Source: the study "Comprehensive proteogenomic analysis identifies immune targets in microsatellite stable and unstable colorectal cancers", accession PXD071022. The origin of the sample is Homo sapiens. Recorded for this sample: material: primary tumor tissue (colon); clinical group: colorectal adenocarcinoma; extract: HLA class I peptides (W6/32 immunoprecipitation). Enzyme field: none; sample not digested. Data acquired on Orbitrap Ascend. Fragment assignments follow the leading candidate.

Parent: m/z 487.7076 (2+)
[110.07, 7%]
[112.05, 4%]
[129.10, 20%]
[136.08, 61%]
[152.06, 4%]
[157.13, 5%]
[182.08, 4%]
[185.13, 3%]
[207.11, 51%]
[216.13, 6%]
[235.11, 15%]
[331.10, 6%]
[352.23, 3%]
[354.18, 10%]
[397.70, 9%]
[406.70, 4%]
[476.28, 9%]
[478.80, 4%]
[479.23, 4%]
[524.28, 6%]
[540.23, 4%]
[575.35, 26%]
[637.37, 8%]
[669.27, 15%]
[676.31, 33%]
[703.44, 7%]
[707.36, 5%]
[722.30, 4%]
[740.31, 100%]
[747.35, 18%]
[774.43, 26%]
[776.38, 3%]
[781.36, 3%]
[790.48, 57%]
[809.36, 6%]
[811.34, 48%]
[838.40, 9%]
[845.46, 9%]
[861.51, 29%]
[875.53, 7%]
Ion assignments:
540.23  y4
669.27  y5
740.31  y6
811.34  y7
235.11  b2
809.36  b7
676.31  y6-CH4SO
722.30  y6-H2O
747.35  y7-CH4SO
207.11  a2
136.08  Imm-Y
Best hit: YAAERSMM(+15.99) 75%; alternatively YAAERSM(+15.99)M 20%
Source protein: Protein SON (SON, P18583); Position in protein: 1003-1010; Taxon: Homo sapiens; Neutral mass: 973.401 Da